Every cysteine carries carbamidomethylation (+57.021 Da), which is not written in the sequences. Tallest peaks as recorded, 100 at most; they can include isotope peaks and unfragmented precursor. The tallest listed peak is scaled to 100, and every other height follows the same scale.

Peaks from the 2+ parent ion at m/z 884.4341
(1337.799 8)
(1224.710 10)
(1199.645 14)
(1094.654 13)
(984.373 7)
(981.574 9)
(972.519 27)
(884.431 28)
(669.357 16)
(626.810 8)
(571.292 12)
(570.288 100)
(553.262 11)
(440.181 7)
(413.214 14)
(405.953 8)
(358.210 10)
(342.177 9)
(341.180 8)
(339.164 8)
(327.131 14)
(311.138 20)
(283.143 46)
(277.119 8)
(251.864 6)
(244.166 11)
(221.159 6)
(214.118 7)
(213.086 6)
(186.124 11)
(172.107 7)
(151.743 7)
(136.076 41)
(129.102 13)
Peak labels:
244.166 → y2
358.210 → y3
570.288 → y5
669.357 → y6
972.519 → y9
1199.645 → y12
311.138 → b2
440.181 → b3
129.102 → y1-H2O
341.180 → y3-NH3
553.262 → y5-NH3
283.143 → a2
884.431 → p++
213.086 → PD internal
277.119 → FE internal
327.131 → PDN internal
136.076 → imm(Y)
571.292 → y5 iso1
Assignment: YFEEGGIGFVVPDNPK
ID confidence: 0.99
Modifications: none; Calculated monoisotopic mass: 1766.8516 Da; Matched intensity: 74%; Bond coverage: 8 of 15; Observed mass: 1766.854 Da; Order not fixed by the main ion series: Y1-F2, G5-I7, G8-V10, P12-D13, P15-K16

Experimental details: Cleaved with trypsin. The measurements used Q Exactive as the mass spectrometer and HCD for fragmentation.